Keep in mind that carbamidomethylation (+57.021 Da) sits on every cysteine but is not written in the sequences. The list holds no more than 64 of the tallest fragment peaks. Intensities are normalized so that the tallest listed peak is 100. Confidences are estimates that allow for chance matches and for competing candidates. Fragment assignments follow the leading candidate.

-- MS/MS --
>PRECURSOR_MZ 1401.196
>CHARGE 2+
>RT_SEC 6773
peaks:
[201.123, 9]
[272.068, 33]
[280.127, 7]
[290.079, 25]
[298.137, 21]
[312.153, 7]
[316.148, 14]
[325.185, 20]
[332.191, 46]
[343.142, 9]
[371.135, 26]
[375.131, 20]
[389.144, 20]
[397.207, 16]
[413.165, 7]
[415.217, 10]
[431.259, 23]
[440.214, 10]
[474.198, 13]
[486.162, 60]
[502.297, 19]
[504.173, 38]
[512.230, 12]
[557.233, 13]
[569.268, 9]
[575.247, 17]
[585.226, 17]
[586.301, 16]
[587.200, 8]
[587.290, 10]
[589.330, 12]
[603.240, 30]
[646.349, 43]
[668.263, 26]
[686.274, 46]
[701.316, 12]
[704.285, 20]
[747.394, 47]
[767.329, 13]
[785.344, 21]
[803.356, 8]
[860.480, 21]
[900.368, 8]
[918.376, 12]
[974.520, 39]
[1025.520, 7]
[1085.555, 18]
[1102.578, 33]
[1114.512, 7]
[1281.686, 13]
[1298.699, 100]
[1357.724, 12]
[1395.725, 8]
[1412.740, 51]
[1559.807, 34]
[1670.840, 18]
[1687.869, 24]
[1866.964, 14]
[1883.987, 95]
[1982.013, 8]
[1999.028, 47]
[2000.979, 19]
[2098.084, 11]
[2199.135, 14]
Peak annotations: 1298.699 is y13, 1883.987 is y18, 486.162 is b4-H2O, 1412.740 is y14, 1999.028 is y19, 747.394 is y8, 332.191 is y3, 686.274 is b6-H2O, 646.349 is y7, 974.520 is y10, 504.173 is b4, 1559.807 is y15, 272.068 is b2-H2O, 1102.578 is y11, 603.240 is b5, 371.135 is b3-H2O, 290.079 is b2, 1687.869 is y16, 431.259 is y4, 860.480 is y9, 785.344 is b7-H2O, 298.137 is N(deam)VT-H2O internal, 325.185 is PVQ internal, 704.285 is b6, 375.131 is CVN(deam) internal, 389.144 is b3, 502.297 is y5, 1670.840 is y16-NH3, 1085.555 is y11-NH3, 585.226 is b5-H2O, 575.247 is a5, 316.148 is N(deam)VT internal, 1866.964 is y18-NH3, 2199.135 is y21, 474.198 is CVN(deam)V internal, 589.330 is y6, 918.376 is b8, 2098.084 is y20, 415.217 is VN(deam)VT internal, 440.214 is DPVQ internal, 201.123 is VT internal, 803.356 is b7, 1395.725 is y14-NH3, 900.368 is b8-H2O, 1114.512 is b10, 312.153 is VDP internal
Plausible peptides: {"ECVN(deam)VTVDPVQFNPVQNLTGSAVGQK": "firm, 99%"}
Mods: deamidation on N4 | Elemental formula: C120H193N33O42S | Monoisotopic mass: 2800.3702 Da

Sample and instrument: Digest: trypsin. Instrument: Q Exactive Plus (fragmentation by HCD).